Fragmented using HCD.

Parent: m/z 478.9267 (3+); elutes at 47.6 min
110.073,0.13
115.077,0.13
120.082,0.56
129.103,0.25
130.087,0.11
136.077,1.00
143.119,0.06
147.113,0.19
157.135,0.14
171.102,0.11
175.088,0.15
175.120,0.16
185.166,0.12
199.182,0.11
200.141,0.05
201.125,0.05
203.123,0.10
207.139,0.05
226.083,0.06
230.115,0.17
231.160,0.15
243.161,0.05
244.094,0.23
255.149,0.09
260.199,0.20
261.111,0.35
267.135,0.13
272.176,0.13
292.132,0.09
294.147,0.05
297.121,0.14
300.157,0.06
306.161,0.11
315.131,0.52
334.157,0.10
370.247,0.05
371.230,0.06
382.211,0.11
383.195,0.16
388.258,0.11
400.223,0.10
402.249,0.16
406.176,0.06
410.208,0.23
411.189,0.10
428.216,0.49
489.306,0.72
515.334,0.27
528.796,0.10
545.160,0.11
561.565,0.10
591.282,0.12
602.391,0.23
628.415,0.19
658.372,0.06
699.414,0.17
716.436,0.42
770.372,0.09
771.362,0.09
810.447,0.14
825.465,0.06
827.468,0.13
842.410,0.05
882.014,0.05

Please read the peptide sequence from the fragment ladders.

A precursor at m/z 478.9267 with charge 3+ means a neutral mass of 1433.758 Da.

y series from the C-terminal end, starting value H2O + H+ (19.018):
y1 147.113: +128.095 = K
y2 260.199: +113.086 = L/I
y3 388.258: +128.059 = Q
y4 489.306: +101.048 = T
y5 602.391: +113.085 = L/I
y6 716.436: +114.045 = N
MH+ - last y ion: 718.33 = residues left unassigned

b fragments, read from the N-terminus, starting with one proton (1.007):
b2 244.094: +243.087 = a gap that could be D + Q, or E + N, or G + W
b3 315.131: +71.037 = A
b4 428.216: +113.085 = L/I
b5 591.282: +163.066 = Y

The complement of y 716.436 lies 128.05 from b 591.282: Q

Reading, N- to C-terminus: [243.087]ALYQNLTQLK (unresolved stretches are given as masses). L is written for L/I.

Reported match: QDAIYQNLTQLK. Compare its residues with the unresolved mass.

243.087: QD, 243.086 by calculation
Total: 1433.751 Da calculated, 1433.758 Da from the precursor.

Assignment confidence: very high
Annotation: y_1 147.113; y_2 260.199; y_3 388.258; y_4 489.306; y_5 602.391; y_6 716.436; b_2 244.094; b_3 315.131; b_4 428.216; b_5 591.282; y_1-H2O 129.103; y_1-NH3 130.087; y_3-H2O 370.247; y_3-NH3 371.230; y_6-NH3 699.414; y_7-NH3 827.468; b_2-H2O 226.083; b_3-H2O 297.121; b_4-H2O 410.208; b_4-NH3 411.189; a_4 400.223; internal TQ 230.115; internal YQ 292.132; internal DAI 300.157; internal YQN 406.176; immonium Y 136.077